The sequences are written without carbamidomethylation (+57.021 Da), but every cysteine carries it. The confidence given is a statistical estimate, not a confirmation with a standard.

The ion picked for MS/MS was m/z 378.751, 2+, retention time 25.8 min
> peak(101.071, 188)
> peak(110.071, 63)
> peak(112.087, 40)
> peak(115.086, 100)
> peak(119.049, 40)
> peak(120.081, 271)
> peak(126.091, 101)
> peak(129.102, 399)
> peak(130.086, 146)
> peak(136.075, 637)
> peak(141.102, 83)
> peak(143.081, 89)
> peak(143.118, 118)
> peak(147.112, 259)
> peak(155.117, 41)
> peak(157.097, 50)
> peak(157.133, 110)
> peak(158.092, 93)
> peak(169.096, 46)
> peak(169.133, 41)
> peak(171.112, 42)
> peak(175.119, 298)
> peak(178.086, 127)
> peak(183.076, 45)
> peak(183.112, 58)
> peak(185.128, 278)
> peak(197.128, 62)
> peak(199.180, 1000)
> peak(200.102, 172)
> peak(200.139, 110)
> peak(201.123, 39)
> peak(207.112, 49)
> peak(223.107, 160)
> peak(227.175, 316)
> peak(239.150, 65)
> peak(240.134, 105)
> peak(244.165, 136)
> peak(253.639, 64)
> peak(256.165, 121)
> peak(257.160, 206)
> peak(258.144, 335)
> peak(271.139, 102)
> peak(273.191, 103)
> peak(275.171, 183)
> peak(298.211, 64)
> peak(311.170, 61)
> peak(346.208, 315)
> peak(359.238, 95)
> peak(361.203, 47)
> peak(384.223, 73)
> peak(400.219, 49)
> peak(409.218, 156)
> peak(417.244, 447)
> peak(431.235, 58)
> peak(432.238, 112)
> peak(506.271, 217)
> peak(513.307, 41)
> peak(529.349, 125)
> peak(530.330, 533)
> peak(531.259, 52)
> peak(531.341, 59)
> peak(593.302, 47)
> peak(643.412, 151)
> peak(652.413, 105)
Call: LLIAAQK
Estimated probability: 90%
Mods: none
Formula: C35H65N9O9
Calculated mass: 755.4905 Da
Neutral mass: 755.487 Da
Order not shown by the fragments: none
Annotation:
> peak(101.071, 188) [imm Q]
> peak(110.071, 63) [?]
> peak(112.087, 40) [?]
> peak(115.086, 100) [internal AA-CO]
> peak(119.049, 40) [?]
> peak(120.081, 271) [?]
> peak(126.091, 101) [?]
> peak(129.102, 399) [y1-H2O]
> peak(130.086, 146) [y1-NH3]
> peak(136.075, 637) [?]
> peak(141.102, 83) [?]
> peak(143.081, 89) [internal AA]
> peak(143.118, 118) [?]
> peak(147.112, 259) [y1]
> peak(155.117, 41) [?]
> peak(157.097, 50) [?]
> peak(157.133, 110) [internal IA-CO]
> peak(158.092, 93) [?]
> peak(169.096, 46) [?]
> peak(169.133, 41) [?]
> peak(171.112, 42) [?]
> peak(175.119, 298) [?]
> peak(178.086, 127) [?]
> peak(183.076, 45) [?]
> peak(183.112, 58) [?]
> peak(185.128, 278) [internal IA]
> peak(197.128, 62) [?]
> peak(199.180, 1000) [a2]
> peak(200.102, 172) [internal AQ]
> peak(200.139, 110) [?]
> peak(201.123, 39) [?]
> peak(207.112, 49) [?]
> peak(223.107, 160) [?]
> peak(227.175, 316) [b2]
> peak(239.150, 65) [?]
> peak(240.134, 105) [?]
> peak(244.165, 136) [?]
> peak(253.639, 64) [?]
> peak(256.165, 121) [internal IAA]
> peak(257.160, 206) [y2-H2O]
> peak(258.144, 335) [y2-NH3]
> peak(271.139, 102) [internal AAQ]
> peak(273.191, 103) [?]
> peak(275.171, 183) [y2]
> peak(298.211, 64) [internal LIA]
> peak(311.170, 61) [?]
> peak(346.208, 315) [y3]
> peak(359.238, 95) [?]
> peak(361.203, 47) [?]
> peak(384.223, 73) [internal IAAQ]
> peak(400.219, 49) [y4-NH3]
> peak(409.218, 156) [?]
> peak(417.244, 447) [y4]
> peak(431.235, 58) [?]
> peak(432.238, 112) [?]
> peak(506.271, 217) [?]
> peak(513.307, 41) [y5-NH3]
> peak(529.349, 125) [?]
> peak(530.330, 533) [y5]
> peak(531.259, 52) [?]
> peak(531.341, 59) [?]
> peak(593.302, 47) [?]
> peak(643.412, 151) [y6]
> peak(652.413, 105) [?]

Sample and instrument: The study covers Mycobacterium tuberculosis and Homo sapiens. The sample: extract: FASP tryptic digest. Proteins were proteolysed with trypsin. Which instrument and fragmentation? Q Exactive and HCD.